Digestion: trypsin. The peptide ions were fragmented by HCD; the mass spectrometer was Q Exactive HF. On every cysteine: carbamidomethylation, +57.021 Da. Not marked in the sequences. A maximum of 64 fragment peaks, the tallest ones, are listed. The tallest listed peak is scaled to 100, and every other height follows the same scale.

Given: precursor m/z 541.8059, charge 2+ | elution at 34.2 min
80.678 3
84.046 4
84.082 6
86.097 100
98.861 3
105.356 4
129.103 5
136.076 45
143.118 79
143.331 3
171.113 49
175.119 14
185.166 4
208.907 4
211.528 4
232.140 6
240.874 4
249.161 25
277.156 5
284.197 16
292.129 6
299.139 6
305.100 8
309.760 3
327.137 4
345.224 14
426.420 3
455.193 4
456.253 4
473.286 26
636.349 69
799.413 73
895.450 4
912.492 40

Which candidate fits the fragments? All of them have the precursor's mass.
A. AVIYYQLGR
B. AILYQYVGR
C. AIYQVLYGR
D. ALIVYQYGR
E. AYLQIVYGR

Answer A: AVIYYQLGR.

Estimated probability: 0.99
What each peak is: 84.046 immonium Q-NH3, 86.097 immonium L/I, 136.076 immonium Y, 143.118 a2, 171.113 b2, 175.119 y1, 232.140 y2, 249.161 internal IY-CO, 277.156 internal IY, 284.197 b3, 292.129 internal YQ, 299.139 internal YY-CO, 327.137 internal YY, 345.224 y3, 455.193 internal YYQ, 456.253 y4-NH3, 473.286 y4, 636.349 y5, 799.413 y6, 912.492 y7